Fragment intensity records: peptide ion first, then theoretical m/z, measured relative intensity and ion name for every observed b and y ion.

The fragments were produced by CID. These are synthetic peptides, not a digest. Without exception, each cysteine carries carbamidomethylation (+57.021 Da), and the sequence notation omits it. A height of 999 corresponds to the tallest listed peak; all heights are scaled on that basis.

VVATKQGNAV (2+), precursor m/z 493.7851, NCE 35
- {189.12, 17} y2+
- {199.14, 333} b2+
- {270.18, 83} b3+
- {342.71, 17} b7++
- {360.19, 17} y4+
- {371.23, 133} b4+
- {394.72, 216} y8++
- {399.73, 33} b8++
- {435.25, 583} b9++
- {444.25, 216} y9++
- {616.34, 117} y6+
- {627.38, 33} b6+
- {684.40, 33} b7+
- {717.39, 183} y7+
- {788.43, 999} y8+
- {798.45, 50} b8+
- {869.48, 17} b9+

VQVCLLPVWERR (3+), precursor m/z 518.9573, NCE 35
- {228.13, 206} b2+
- {327.20, 43} b3+
- {421.74, 22} y6++
- {478.28, 22} y7++
- {534.82, 54} y8++
- {614.83, 293} y9++
- {664.37, 999} y10++
- {728.40, 87} y11++

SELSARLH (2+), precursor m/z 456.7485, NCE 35
- {156.08, 200} y1+
- {217.08, 589} b2+
- {269.16, 70} y2+
- {292.17, 50} y5++
- {322.67, 20} b6++
- {330.17, 140} b3+
- {348.71, 999} y6++
- {379.21, 40} b7++
- {413.23, 90} y7++
- {417.20, 110} b4+
- {425.26, 220} y3+
- {488.24, 20} b5+
- {496.30, 260} y4+
- {583.33, 939} y5+
- {644.34, 100} b6+
- {696.42, 689} y6+
- {757.42, 390} b7+

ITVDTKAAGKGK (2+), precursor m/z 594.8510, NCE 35
- {204.13, 104} y2+
- {215.14, 146} b2+
- {314.21, 42} b3+
- {332.23, 42} y3+
- {380.74, 208} y8++
- {389.25, 125} y4+
- {400.73, 42} b8++
- {429.23, 250} b4+
- {438.25, 125} y9++
- {460.29, 187} y5+
- {487.79, 999} y10++
- {493.29, 42} b10++
- {521.80, 146} b11++
- {530.28, 479} b5+
- {531.32, 645} y6+
- {538.31, 958} y11++
- {658.38, 83} b6+
- {659.42, 270} y7+
- {729.41, 125} b7+
- {760.47, 583} y8+
- {800.45, 166} b8+
- {857.47, 187} b9+
- {875.49, 520} y9+
- {974.56, 375} y10+
- {985.57, 250} b10+
- {1042.59, 125} b11+
- {1075.61, 42} y11+

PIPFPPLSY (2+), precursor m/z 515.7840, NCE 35
- {182.08, 542} y1+
- {211.14, 86} b2+
- {269.11, 656} y2+
- {382.20, 171} y3+
- {455.27, 685} b4+
- {479.25, 457} y4+
- {552.32, 400} b5+
- {576.30, 999} y5+
- {649.37, 29} b6+
- {762.45, 999} b7+
- {820.42, 114} y7+
- {849.49, 628} b8+

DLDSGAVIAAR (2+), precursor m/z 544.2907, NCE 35
- {175.12, 40} y1+
- {229.12, 260} b2+
- {246.16, 220} y2+
- {317.19, 490} y3+
- {329.21, 10} y7++
- {344.15, 210} b3+
- {372.72, 10} y8++
- {430.28, 909} y4+
- {431.18, 450} b4+
- {486.78, 30} y10++
- {488.20, 150} b5+
- {529.35, 559} y5+
- {559.24, 310} b6+
- {600.38, 220} y6+
- {657.40, 460} y7+
- {658.30, 779} b7+
- {744.44, 500} y8+
- {771.39, 400} b8+
- {842.43, 340} b9+
- {859.46, 999} y9+
- {913.46, 100} b10+

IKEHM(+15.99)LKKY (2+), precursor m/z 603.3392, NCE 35
- {242.19, 91} b2+
- {310.18, 182} y2+
- {328.17, 45} b5++
- {371.23, 91} b3+
- {438.27, 91} y3+
- {448.75, 136} b7++
- {508.29, 68} b4+
- {512.80, 999} b8++
- {546.80, 295} y8++
- {655.32, 45} b5+
- {698.39, 23} y5+
- {768.41, 204} b6+
- {835.45, 227} y6+
- {896.50, 363} b7+
- {964.49, 340} y7+

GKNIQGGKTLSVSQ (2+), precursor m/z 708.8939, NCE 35
- {234.11, 200} y2+
- {328.18, 120} b7++
- {413.25, 320} b4+
- {420.21, 120} y4+
- {438.74, 40} y9++
- {442.75, 839} b9++
- {499.29, 120} b10++
- {533.29, 80} y5+
- {541.31, 200} b5+
- {542.81, 120} b11++
- {559.31, 120} y11++
- {592.34, 480} b12++
- {598.33, 120} b6+
- {616.34, 120} y12++
- {634.34, 120} y6+
- {635.86, 999} b13++
- {655.35, 280} b7+
- {680.38, 120} y13++
- {762.44, 80} y7+
- {783.45, 200} b8+
- {819.46, 120} y8+
- {876.48, 599} y9+
- {884.49, 120} b9+
- {997.58, 400} b10+
- {1004.54, 280} y10+
- {1084.61, 200} b11+
- {1117.62, 160} y11+
- {1183.68, 519} b12+
- {1231.66, 200} y12+
- {1270.71, 160} b13+

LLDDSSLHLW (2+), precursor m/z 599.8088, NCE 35
- {205.10, 110} y1+
- {227.18, 230} b2+
- {318.18, 90} y2+
- {342.20, 80} b3+
- {441.22, 50} b8++
- {455.24, 120} y3+
- {457.23, 100} b4+
- {486.72, 20} y8++
- {497.76, 170} b9++
- {543.27, 80} y9++
- {544.26, 60} b5+
- {568.32, 100} y4+
- {631.29, 20} b6+
- {655.36, 120} y5+
- {742.39, 130} y6+
- {744.38, 40} b7+
- {857.42, 150} y7+
- {881.44, 110} b8+
- {972.44, 999} y8+
- {994.52, 210} b9+
- {1085.53, 50} y9+

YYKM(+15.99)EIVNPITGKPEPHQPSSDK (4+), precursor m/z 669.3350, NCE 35
- {299.15, 59} y8+++
- {327.13, 59} b2+
- {342.16, 12} y9+++
- {366.16, 36} b5++
- {399.69, 36} y7++
- {417.21, 12} y11+++
- {422.70, 59} b6++
- {436.20, 24} y4+
- {448.22, 535} y8++
- {455.23, 24} b3+
- {469.90, 24} y13+++
- {472.23, 48} b7++
- {507.59, 71} y14+++
- {512.74, 36} y9++
- {518.61, 36} b13+++
- {529.25, 155} b8++
- {533.26, 202} y5+
- {539.95, 595} y15+++
- {550.96, 24} b14+++
- {561.26, 214} y10++
- {577.78, 476} b9++
- {593.97, 166} b15+++
- {602.26, 95} b4+
- {610.98, 131} y17+++
- {625.31, 178} y11++
- {626.32, 95} b16+++
- {634.32, 178} b10++
- {648.68, 143} y18+++
- {653.82, 511} y12++
- {661.32, 309} y6+
- {684.85, 24} b11++
- {691.69, 24} y19+++
- {704.35, 761} y13++
- {713.36, 24} b12++
- {714.69, 131} b18+++
- {731.31, 83} b5+
- {740.70, 143} y20+++
- {747.05, 36} b19+++
- {760.89, 202} y14++
- {776.06, 48} b20+++
- {777.41, 71} b13++
- {783.40, 202} y21+++
- {798.37, 59} y7+
- {805.07, 36} b21+++
- {809.42, 999} y15++
- {825.93, 83} b14++
- {837.76, 143} y22+++
- {843.41, 274} b22+++
- {844.39, 131} b6+
- {866.44, 309} y16++
- {890.45, 559} b15++
- {895.43, 119} y8+
- {915.97, 107} y17++
- {938.98, 48} b16++
- {943.46, 190} b7+
- {1007.51, 59} b17++
- {1024.47, 12} y9+
- {1057.50, 155} b8+
- {1110.55, 24} y20++
- {1121.52, 83} y10+
- {1267.64, 12} b10+

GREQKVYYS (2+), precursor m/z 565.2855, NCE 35
- {214.13, 26} b2+
- {269.11, 243} y2+
- {300.17, 51} b5++
- {343.17, 77} b3+
- {349.70, 64} b6++
- {431.23, 410} b7++
- {432.18, 115} y3+
- {471.23, 269} b4+
- {512.76, 999} b8++
- {531.24, 26} y4+
- {536.77, 13} y8++
- {599.33, 295} b5+
- {659.34, 26} y5+
- {698.39, 717} b6+
- {787.40, 26} y6+
- {861.46, 525} b7+
- {916.44, 13} y7+

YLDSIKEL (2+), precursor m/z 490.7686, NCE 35
- {261.14, 20} y2+
- {277.15, 310} b2+
- {295.18, 30} y5++
- {389.24, 80} y3+
- {392.18, 110} b3+
- {409.24, 20} y7++
- {425.22, 50} b7++
- {479.21, 40} b4+
- {502.32, 50} y4+
- {589.36, 140} y5+
- {592.30, 50} b5+
- {704.38, 999} y6+
- {720.39, 30} b6+
- {817.47, 40} y7+
- {849.44, 130} b7+